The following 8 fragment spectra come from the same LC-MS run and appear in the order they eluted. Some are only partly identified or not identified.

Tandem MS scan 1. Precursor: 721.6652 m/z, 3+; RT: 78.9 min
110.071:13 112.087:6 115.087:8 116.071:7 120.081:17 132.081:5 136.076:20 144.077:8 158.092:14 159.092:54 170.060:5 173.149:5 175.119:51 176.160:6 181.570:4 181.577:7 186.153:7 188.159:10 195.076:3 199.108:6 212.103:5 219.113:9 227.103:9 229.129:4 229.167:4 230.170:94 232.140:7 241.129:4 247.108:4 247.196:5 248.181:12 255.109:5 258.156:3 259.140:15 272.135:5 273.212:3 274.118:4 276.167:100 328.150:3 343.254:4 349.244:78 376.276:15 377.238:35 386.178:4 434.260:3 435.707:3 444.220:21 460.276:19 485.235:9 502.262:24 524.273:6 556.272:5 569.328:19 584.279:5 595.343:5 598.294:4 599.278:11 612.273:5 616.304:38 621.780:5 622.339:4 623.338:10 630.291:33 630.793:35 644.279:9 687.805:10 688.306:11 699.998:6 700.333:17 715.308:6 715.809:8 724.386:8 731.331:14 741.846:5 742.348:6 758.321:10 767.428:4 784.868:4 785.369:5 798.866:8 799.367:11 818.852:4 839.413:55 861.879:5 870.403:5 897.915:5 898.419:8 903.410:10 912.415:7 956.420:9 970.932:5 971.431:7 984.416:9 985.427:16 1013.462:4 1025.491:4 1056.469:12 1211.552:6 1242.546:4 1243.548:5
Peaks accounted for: 276.167 -> y2 | 230.170 -> cleaved tag | 349.244 -> a1 | 839.413 -> b5-CH4SO | 159.092 -> Imm-W | 175.119 -> y1 | 616.304 -> y5 | 630.793 -> y10^2+i | 377.238 -> b1 | 630.291 -> y10^2 | 502.262 -> y4 | 444.220 -> y7^2 | 136.076 -> Imm-Y | 460.276 -> b2-CH4SO | 700.333 -> parent-CH4SO^3+i | 120.081 -> Imm-F | 985.427 -> y8-NH3 | 259.140 -> y2-NH3 | 731.331 -> y6 | 158.092 -> y1-NH3 | 1056.469 -> y9-NH3 | 688.306 -> y11^2+i | 599.278 -> y5-NH3 | 623.338 -> b3-CH4SO | 687.805 -> y11^2 | 903.410 -> b5 | 227.103 -> internal PE | 485.235 -> y4-NH3 | 724.386 -> b4-CH4SO | 699.998 -> parent-CH4SO^3 | 524.273 -> b2 | 199.108 -> internal PE-CO | 1211.552 -> b8-CH4SO | 112.087 -> Imm-R-NH3 | 621.780 -> y10-NH3^2 | 870.403 -> y7-NH3 | 212.103 -> internal NP | 1243.548 -> y10-NH3+i | 272.135 -> internal DR | 386.178 -> internal RDN | 1242.546 -> y10-NH3 | 598.294 -> y5-H2O | 1025.491 -> b6-CH4SO | 258.156 -> y2-H2O | 328.150 -> internal PET | 435.707 -> y7-NH3^2
Leading candidate: [TMT6plex]-FM[Oxidation]YTDWADRDNPETR at M+1 - 99%

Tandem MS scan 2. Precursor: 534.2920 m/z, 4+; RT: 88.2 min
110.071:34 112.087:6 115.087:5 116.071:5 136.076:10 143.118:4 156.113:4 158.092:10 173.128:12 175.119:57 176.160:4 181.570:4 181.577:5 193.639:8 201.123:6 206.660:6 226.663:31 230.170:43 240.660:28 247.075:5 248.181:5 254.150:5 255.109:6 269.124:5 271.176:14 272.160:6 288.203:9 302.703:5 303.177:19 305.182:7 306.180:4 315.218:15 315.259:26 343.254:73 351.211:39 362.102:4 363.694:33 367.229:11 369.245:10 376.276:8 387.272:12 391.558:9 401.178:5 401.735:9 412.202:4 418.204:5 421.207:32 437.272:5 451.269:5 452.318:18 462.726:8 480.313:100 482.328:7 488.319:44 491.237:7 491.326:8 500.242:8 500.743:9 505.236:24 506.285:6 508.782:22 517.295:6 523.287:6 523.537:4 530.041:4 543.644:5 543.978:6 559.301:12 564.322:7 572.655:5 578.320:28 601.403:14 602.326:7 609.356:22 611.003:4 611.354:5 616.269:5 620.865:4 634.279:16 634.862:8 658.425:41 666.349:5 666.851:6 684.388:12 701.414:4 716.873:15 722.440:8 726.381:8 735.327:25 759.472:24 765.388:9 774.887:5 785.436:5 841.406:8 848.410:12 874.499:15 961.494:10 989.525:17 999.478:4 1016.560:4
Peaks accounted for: 175.119 -> y1 | 230.170 -> cleaved tag | 351.211 -> b4^2 | 578.320 -> b8-NH3^2 | 735.327 -> y6 | 505.236 -> y4 | 508.782 -> b7^2 | 634.279 -> y5 | 716.873 -> y12^2 | 684.388 -> b4-NH3 | 848.410 -> y7 | 559.301 -> y9^2 | 961.494 -> y8 | 158.092 -> y1-NH3 | 401.735 -> b5^2 | 765.388 -> y13-H2O^2 | 391.558 -> b8^3 | 634.862 -> b9-NH3^2 | 193.639 -> b1^2 | 482.328 -> b2-NH3 | 543.978 -> b12^3+i | 112.087 -> Imm-R-NH3 | 666.851 -> y11^2+i | 666.349 -> y11^2 | 785.436 -> b5-NH3 | 418.204 -> y3 | 616.269 -> y5-H2O | 451.269 -> b6^2 | 543.644 -> b12^3 | 572.655 -> b13^3 | 401.178 -> y3-NH3 | 701.414 -> b4 | 1016.560 -> b7
Leading candidate: [TMT6plex]-RLSDTVDRLLTESNER at M+1 - 99%
From protein: Liprin-alpha-2 (Ppfia2, Q8BSS9); Protein positions: 464-479; Organism: Mus musculus

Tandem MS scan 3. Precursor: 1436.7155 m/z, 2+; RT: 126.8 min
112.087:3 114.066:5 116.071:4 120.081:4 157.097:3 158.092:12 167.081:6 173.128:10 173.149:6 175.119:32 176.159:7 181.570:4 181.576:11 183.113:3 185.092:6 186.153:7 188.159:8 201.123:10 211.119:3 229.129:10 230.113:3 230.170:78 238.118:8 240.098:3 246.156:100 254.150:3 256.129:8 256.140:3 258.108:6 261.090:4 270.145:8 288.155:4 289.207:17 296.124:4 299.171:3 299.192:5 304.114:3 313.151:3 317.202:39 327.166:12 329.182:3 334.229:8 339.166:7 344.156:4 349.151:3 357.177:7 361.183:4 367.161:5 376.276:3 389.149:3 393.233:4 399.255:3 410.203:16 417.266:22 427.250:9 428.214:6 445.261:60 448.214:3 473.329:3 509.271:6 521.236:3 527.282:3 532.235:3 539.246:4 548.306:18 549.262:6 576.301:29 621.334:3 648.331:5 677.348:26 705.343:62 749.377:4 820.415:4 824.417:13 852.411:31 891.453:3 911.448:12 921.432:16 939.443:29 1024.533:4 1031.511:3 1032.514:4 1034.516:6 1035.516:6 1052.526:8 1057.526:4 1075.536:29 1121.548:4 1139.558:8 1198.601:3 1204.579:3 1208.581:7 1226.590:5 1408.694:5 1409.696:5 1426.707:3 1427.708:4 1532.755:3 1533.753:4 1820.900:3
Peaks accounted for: 246.156 -> y2 | 230.170 -> cleaved tag | 705.343 -> b4 | 445.261 -> b2 | 317.202 -> b1 | 175.119 -> y1 | 852.411 -> b5 | 939.443 -> b6 | 576.301 -> b3 | 1075.536 -> y11 | 677.348 -> a4 | 417.266 -> a2 | 548.306 -> a3 | 289.207 -> a1 | 921.432 -> b6-H2O | 824.417 -> a5 | 158.092 -> y1-NH3 | 327.166 -> internal PSAA | 911.448 -> a6 | 229.129 -> y2-NH3 | 173.128 -> internal SI-CO | 201.123 -> internal SI | 427.250 -> b2-H2O | 1139.558 -> b8 | 256.129 -> internal PSA | 270.145 -> internal SIS-H2O | 1052.526 -> b7 | 238.118 -> internal PSA-H2O | 1208.581 -> b9-H2O | 1035.516 -> b7-H2O+i | 1034.516 -> b7-H2O | 428.214 -> internal PSAAT | 549.262 -> y5 | 258.108 -> internal QE | 185.092 -> internal PS | 167.081 -> internal PS-H2O | 1226.590 -> b9 | 1409.696 -> b11-H2O+i | 1408.694 -> b11-H2O | 648.331 -> y6 | 820.415 -> y8 | 1427.708 -> parent-NH3^2 | 288.155 -> internal SIS | 1121.548 -> b8-H2O | 1057.526 -> y11-H2O | 361.183 -> y3 | 120.081 -> Imm-F | 344.156 -> y3-NH3 | 749.377 -> y7 | 1024.533 -> a7 | 1533.753 -> y15+i | 261.090 -> internal ME | 304.114 -> internal TSD | 891.453 -> y9 | 329.182 -> internal SIQ | 1204.579 -> y12 | 527.282 -> internal PSAATV | 448.214 -> y4 | 1426.707 -> b11 | 230.113 -> internal SAA | 112.087 -> Imm-R-NH3 | 1532.755 -> y15 | 240.098 -> internal QE-H2O | 389.149 -> internal QME | 157.097 -> internal PS-CO | 532.235 -> y5-NH3 | 1198.601 -> a9 | 183.113 -> internal SI-H2O
Leading candidate: [TMT6plex]-SQMEFSISSLSIQEPSAATVTSDAR at M+1 - 99%
From protein: Uncharacterized protein C1orf198 homolog (Q8C3W1); Protein positions: 130-154; Organism: Mus musculus

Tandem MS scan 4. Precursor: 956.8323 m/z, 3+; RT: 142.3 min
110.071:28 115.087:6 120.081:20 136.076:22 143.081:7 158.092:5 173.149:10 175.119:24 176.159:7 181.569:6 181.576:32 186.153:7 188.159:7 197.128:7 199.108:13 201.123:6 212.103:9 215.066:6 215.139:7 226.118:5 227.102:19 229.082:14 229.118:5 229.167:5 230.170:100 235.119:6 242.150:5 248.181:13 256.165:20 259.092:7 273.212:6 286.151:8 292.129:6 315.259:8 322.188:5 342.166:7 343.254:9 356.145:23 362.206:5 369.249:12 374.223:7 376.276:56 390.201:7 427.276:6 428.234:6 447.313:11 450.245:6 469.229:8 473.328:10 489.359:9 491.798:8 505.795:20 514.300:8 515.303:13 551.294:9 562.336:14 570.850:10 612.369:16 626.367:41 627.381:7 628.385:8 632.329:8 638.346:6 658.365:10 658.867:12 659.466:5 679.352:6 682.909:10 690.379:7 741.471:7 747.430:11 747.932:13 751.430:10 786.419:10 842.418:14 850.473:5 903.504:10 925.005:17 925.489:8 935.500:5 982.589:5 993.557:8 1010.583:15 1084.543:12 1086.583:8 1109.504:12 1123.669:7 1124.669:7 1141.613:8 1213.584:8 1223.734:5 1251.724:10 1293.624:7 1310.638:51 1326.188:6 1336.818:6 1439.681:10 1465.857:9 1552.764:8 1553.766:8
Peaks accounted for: 230.170 -> cleaved tag | 1310.638 -> y10 | 175.119 -> y1 | 136.076 -> Imm-Y | 120.081 -> Imm-F | 1010.583 -> b7-CH4SO | 842.418 -> y6 | 1084.543 -> y8 | 658.867 -> b9^2+i | 658.365 -> b9^2 | 1251.724 -> b9-CH4SO | 1439.681 -> y11 | 551.294 -> y4 | 1553.766 -> y12+i | 286.151 -> y2-NH3 | 1213.584 -> y9 | 1552.764 -> y12 | 1124.669 -> b8-CH4SO+i | 1123.669 -> b8-CH4SO | 679.352 -> y5 | 428.234 -> b2-CH4SO | 450.245 -> y3 | 158.092 -> y1-NH3
Leading candidate: [TMT6plex]-M[Oxidation]DRALLELQLEPEELYQTFQR at M+1 - 50% or [TMT6plex]-M[Oxidation]DRALLELQLEPEEIYQTFQR at M+1 - 50%
The I/L forms fit the peaks equally well.

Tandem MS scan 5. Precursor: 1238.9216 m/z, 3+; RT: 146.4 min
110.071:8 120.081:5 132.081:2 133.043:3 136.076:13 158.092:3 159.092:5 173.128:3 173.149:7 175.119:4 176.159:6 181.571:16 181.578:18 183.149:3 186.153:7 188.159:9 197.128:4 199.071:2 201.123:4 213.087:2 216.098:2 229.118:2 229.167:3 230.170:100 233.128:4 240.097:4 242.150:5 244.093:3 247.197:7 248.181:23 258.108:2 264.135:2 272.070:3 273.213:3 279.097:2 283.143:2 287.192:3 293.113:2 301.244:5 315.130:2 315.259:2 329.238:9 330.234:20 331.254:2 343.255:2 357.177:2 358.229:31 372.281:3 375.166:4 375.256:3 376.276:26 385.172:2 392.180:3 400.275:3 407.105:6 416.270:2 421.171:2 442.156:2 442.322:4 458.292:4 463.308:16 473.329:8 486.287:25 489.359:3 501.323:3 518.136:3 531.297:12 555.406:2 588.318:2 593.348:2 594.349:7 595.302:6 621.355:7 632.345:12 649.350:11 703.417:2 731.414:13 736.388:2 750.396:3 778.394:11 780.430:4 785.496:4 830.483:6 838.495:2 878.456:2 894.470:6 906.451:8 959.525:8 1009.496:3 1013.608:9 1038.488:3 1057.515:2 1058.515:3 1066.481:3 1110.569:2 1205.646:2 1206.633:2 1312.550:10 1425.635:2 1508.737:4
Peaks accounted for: 230.170 -> cleaved tag | 358.229 -> b1 | 376.276 -> y1 | 486.287 -> b2 | 330.234 -> a1 | 463.308 -> y2 | 136.076 -> Imm-Y | 778.394 -> b4 | 649.350 -> b3 | 1312.550 -> b8 | 906.451 -> b5 | 594.349 -> y3 | 621.355 -> a3 | 407.105 -> internal C[Carbamidomethyl]MD | 894.470 -> y5 | 159.092 -> Imm-W | 120.081 -> Imm-F | 780.430 -> y4 | 458.292 -> a2 | 1009.496 -> y6 | 750.396 -> a4 | 1038.488 -> a6 | 133.043 -> Imm-C(cam) | 1066.481 -> b6 | 1425.635 -> b9 | 878.456 -> a5 | 421.171 -> internal QYE | 357.177 -> internal DLQ
Leading candidate: [TMT6plex]-QQYEQC[Carbamidomethyl]MDLQLFYRDTEQVDNWMSK[TMT6plex] at M+1 - 99%
From protein: Spectrin alpha chain, non-erythrocytic 1 (Sptan1, P16546); Protein positions: 461-485; Organism: Mus musculus

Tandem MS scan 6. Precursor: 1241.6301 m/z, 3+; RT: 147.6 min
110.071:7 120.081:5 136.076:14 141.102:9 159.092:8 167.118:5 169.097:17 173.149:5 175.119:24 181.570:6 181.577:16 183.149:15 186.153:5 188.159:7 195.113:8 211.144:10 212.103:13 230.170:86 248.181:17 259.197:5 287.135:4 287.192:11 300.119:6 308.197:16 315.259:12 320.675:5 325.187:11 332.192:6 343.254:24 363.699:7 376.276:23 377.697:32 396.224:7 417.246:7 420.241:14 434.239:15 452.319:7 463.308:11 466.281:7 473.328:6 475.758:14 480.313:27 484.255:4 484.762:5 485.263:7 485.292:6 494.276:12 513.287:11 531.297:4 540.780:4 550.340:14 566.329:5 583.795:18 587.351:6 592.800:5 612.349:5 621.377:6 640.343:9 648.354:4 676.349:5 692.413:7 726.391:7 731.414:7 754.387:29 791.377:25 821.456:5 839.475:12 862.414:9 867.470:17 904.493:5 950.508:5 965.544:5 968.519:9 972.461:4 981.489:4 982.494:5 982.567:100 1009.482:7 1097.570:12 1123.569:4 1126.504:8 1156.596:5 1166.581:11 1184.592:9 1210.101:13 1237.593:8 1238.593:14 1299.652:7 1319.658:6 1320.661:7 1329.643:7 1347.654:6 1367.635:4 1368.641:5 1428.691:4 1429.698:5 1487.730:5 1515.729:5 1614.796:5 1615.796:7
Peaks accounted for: 982.567 -> y9 | 230.170 -> cleaved tag | 377.697 -> b4^2 | 754.387 -> b4 | 480.313 -> b2 | 175.119 -> y1 | 343.254 -> b1 | 583.795 -> b8-H2O^2 | 169.097 -> internal PA | 867.470 -> b5 | 308.197 -> internal PPI | 183.149 -> internal PI-CO | 434.239 -> b5^2 | 475.758 -> b6-H2O^2 | 136.076 -> Imm-Y | 212.103 -> internal PN | 315.259 -> a1 | 839.475 -> a5 | 1097.570 -> b7 | 494.276 -> internal PPIW | 1166.581 -> b8-H2O | 325.187 -> internal PNL | 211.144 -> internal PI | 141.102 -> internal PA-CO | 640.343 -> b3 | 1184.592 -> b8 | 968.519 -> b6 | 159.092 -> Imm-W | 195.113 -> internal PP | 396.224 -> internal PNLA | 1299.652 -> y12 | 485.263 -> b6^2+i | 452.319 -> a2 | 1329.643 -> b9-H2O | 110.071 -> Imm-H | 417.246 -> y3 | 726.391 -> a4 | 1320.661 -> a9+i | 1319.658 -> a9 | 587.351 -> y5 | 1347.654 -> b9 | 167.118 -> internal PP-CO | 965.544 -> y9-NH3 | 484.762 -> b6^2 | 592.800 -> b8^2 | 566.329 -> internal PNLAAV | 950.508 -> b6-H2O | 320.675 -> b3^2 | 1429.698 -> y13+i | 612.349 -> a3 | 1156.596 -> a8 | 484.255 -> internal PIWS | 1428.691 -> y13 | 287.135 -> y2-NH3
Leading candidate: [TMT6plex]-IHC[Carbamidomethyl]NITESYPAVPPIWSVESDDPNLAAVLER at M+1 - 99%
From protein: Ubiquitin-conjugating enzyme E2 Q1 (Ube2q1, Q7TSS2); Protein positions: 104-134; Organism: Mus musculus

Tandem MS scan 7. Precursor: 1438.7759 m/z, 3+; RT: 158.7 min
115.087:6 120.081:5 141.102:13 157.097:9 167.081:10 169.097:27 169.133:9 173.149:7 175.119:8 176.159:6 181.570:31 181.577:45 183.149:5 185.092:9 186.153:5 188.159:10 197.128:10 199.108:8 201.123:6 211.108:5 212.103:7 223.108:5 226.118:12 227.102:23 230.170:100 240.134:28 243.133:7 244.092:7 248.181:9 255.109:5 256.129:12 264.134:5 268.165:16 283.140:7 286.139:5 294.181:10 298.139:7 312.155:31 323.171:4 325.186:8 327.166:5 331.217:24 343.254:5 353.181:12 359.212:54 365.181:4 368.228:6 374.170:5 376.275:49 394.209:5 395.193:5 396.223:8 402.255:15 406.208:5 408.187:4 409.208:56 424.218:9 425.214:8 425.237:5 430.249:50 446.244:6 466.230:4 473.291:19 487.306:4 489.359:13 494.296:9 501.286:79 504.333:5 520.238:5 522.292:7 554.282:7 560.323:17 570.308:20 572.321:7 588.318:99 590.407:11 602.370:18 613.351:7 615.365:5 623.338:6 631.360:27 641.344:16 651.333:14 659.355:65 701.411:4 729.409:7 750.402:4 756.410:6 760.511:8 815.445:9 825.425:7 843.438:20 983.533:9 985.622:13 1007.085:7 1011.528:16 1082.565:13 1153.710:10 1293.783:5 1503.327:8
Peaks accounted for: 230.170 -> cleaved tag | 588.318 -> b4 | 501.286 -> b3 | 659.355 -> b5 | 409.208 -> internal PPVD | 359.212 -> b1 | 430.249 -> b2 | 376.275 -> y1 | 312.155 -> internal PVD | 240.134 -> internal PAA | 169.097 -> internal AP | 631.360 -> a5 | 331.217 -> a1 | 227.102 -> internal PE | 570.308 -> b4-H2O | 843.438 -> b7 | 473.291 -> a3 | 560.323 -> a4 | 641.344 -> b5-H2O | 1011.528 -> b9 | 402.255 -> a2 | 651.333 -> internal PPVDIE | 985.622 -> y7 | 141.102 -> internal AP-CO | 489.359 -> y2 | 1082.565 -> b10 | 353.181 -> internal APSP | 226.118 -> internal PQ | 256.129 -> internal SAP | 590.407 -> y3 | 1153.710 -> y9 | 197.128 -> internal PV | 294.181 -> internal PPV | 167.081 -> internal PS-H2O | 169.133 -> internal PV-CO | 185.092 -> internal PS | 983.533 -> a9 | 157.097 -> internal PS-CO | 424.218 -> internal PSPAA | 815.445 -> a7 | 396.223 -> internal PQGI | 199.108 -> internal PE-CO | 760.511 -> y5 | 243.133 -> internal IE | 554.282 -> internal PVDIE | 522.292 -> internal PPVDI | 283.140 -> internal PQG | 825.425 -> b7-H2O | 298.139 -> internal APE | 244.092 -> internal QD | 756.410 -> b6 | 425.237 -> internal PVDI | 120.081 -> Imm-F | 327.166 -> internal ASAP | 395.193 -> internal APEP | 394.209 -> internal PAPQ | 466.230 -> internal PAAPE
Leading candidate: [TMT6plex]-EAASAPSPAAPEPPVDIEVQDLEEFALRPAPQGITIK[TMT6plex] at M+2 - 90%
From protein: Tubby protein (Tub, P50586); Protein positions: 229-265; Organism: Mus musculus

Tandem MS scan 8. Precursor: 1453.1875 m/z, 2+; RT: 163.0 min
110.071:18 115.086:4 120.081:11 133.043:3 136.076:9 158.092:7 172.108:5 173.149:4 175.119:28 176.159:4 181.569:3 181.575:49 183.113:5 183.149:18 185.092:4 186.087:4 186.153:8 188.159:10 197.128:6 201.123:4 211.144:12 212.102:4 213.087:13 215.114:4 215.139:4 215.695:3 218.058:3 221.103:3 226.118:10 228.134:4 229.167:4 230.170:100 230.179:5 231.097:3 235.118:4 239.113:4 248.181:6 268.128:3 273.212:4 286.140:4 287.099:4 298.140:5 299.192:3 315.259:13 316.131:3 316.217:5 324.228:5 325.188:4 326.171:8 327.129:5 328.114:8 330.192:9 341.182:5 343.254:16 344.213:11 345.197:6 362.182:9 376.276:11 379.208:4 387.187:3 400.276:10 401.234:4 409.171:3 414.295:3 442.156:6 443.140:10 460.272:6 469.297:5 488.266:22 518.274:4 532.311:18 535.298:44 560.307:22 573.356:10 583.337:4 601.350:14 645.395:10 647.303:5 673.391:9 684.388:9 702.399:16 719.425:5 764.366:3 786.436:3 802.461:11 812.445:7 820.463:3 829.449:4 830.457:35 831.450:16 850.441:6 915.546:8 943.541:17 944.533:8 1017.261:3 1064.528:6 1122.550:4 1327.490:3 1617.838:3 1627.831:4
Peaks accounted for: 230.170 -> cleaved tag | 535.298 -> y5 | 175.119 -> y1 | 560.307 -> b3 | 532.311 -> a3 | 343.254 -> b1 | 315.259 -> a1 | 120.081 -> Imm-F | 645.395 -> a4 | 400.276 -> b2 | 362.182 -> y3-NH3 | 673.391 -> b4 | 158.092 -> y1-NH3 | 1064.528 -> b7 | 379.208 -> y3 | 287.099 -> internal NDG | 286.140 -> internal DGL | 518.274 -> y5-NH3 | 215.114 -> y2-NH3 | 764.366 -> y7 | 133.043 -> Imm-C(cam) | 820.463 -> b5 | 387.187 -> internal GSLE
Leading candidate: [TMT6plex]-LGC[Carbamidomethyl]LFEDGLC[Carbamidomethyl]GSLETC[Carbamidomethyl]VNDGVFGR at M+1 - 85%
From protein: Receptor-type tyrosine-protein phosphatase N2 (Ptprn2, P80560); Protein positions: 36-59; Organism: Mus musculus

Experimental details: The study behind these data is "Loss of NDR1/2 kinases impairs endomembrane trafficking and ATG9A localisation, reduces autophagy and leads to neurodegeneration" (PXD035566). Sample origin: Mus musculus. The sample: strain: C57BL/6J background; material: hippocampus; time: postnatal day 20; extract: total proteome (phospho-enrichment flow-through), high-pH reversed-phase fraction; tmt mix: 5 control and 5 Ndr1/2 double knockout hippocampi; fraction: high-pH fraction 4. The protease used was trypsin. Note that the data were acquired on Orbitrap Eclipse with HCD fragmentation.